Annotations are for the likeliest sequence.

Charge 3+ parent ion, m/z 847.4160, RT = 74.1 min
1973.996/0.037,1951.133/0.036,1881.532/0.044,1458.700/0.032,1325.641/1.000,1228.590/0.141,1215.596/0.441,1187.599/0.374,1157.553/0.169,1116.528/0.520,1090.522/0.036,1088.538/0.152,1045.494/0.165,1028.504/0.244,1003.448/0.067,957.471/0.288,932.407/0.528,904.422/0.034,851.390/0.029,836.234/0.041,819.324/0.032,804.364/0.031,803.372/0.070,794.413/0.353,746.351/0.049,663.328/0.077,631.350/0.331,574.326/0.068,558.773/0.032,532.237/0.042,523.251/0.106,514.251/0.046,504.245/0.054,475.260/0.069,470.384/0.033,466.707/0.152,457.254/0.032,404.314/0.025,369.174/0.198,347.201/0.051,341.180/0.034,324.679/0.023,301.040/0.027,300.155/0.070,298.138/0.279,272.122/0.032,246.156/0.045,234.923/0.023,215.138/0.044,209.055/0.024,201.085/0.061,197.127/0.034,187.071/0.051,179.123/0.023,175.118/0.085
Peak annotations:
175.118	y1 +R
246.156	y2 +A
347.201	y3 +T
475.260	y4 +Q
574.326	y5 +V
631.350	y6 +G
794.413	y7 +Y
957.471	y8 +Y
1028.504	y9 +A
1157.553	y10 +E
1228.590	y11 +A
1325.641	y12 +P
663.328	y12^2
746.351	b6
803.372	b7 +G
932.407	b8 +E
466.707	b8^2
1045.494	b9 +L
523.251	b9^2
1116.528	b10 +A
558.773	b10^2
1215.596	b11 +V
457.254	y4-H2O
514.251	b9-H2O^2
1088.538	b20-H2O^2
215.138	a2
1187.599	a11
187.071	int GE
197.127	int VP
201.085	int AE
272.122	int AEA
298.138	int PAE
300.155	int GEL
369.174	int PAEA
532.237	int PAEAY
Rank 1: IERDTMGELAVPAEAYYGVQTAR - 99%
Mods: none; Error: -4.5 ppm; Backbone bonds with an ion: 17 of 22; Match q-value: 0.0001; Organism: Nitrospira moscoviensis

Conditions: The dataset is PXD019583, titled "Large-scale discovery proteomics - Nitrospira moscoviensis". The biological material was derived from Nitrospira moscoviensis. Sample conditions: run type: fraction series; strain: M-1; genome: NZ_CP011801.1; material: cells; medium: NOB mineral salts medium with nitrite; setting: membrane bioreactor, steady state; extract: soluble protein fraction, high pH reversed-phase fractionated; fraction: high pH fraction 4. The proteins underwent trypsin digestion. Measurements were performed with Q Exactive as the instrument.